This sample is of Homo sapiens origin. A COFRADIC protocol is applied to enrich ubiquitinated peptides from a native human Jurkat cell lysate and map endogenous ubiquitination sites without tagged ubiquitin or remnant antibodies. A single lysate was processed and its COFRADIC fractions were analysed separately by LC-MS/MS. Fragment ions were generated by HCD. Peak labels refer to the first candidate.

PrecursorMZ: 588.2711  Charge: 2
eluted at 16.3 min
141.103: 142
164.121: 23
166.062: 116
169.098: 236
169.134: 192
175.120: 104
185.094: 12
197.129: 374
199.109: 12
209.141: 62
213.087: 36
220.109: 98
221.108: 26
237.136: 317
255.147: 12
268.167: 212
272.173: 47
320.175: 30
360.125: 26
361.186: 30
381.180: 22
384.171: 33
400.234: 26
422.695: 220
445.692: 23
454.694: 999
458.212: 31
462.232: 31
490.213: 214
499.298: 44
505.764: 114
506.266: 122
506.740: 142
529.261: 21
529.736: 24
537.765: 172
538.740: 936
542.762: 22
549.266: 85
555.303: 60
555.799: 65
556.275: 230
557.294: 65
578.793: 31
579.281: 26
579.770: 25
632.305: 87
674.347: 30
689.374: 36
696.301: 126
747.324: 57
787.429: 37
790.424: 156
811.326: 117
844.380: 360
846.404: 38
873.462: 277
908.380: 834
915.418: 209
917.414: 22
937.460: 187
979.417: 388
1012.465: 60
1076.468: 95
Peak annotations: 141.103 -> internal PA-CO | 169.098 -> internal PA | 169.134 -> a2 | 175.120 -> y1 | 185.094 -> internal PD-CO | 197.129 -> b2 | 213.087 -> internal PD | 268.167 -> b3 | 360.125 -> internal PDM[+15.9949] | 361.186 -> y3 | 381.180 -> internal PAPD | 422.695 -> y8-CH4SO 2+ | 445.692 -> y8-H2O 2+ | 454.694 -> y8 2+ | 458.212 -> y9-CH4SO 2+ | 462.232 -> y4 | 490.213 -> y9 2+ | 506.740 -> y10-CH4SO 2+ | 529.736 -> y10-H2O 2+ | 538.740 -> y10 2+ | 549.266 -> y5 | 556.275 -> parent-CH4SO 2+ | 632.305 -> y6-CH4SO | 696.301 -> y6 | 747.324 -> y7-CH4SO | 811.326 -> y7 | 844.380 -> y8-CH4SO | 908.380 -> y8 | 915.418 -> y9-CH4SO | 979.417 -> y9 | 1076.468 -> y10
Suggested sequence: VPAPDM[+15.9949]STGER
Conf.: secure, 99%
Modified residues: oxidation on M6
Precursor error: -1.0 ppm
Intensity explained: 73%
Bonds covered: 9 of 10
From protein: Glutamate dehydrogenase 1, mitochondrial (GLUD1, P00367)
Species: Homo sapiens
Observed mass: 1174.528 Da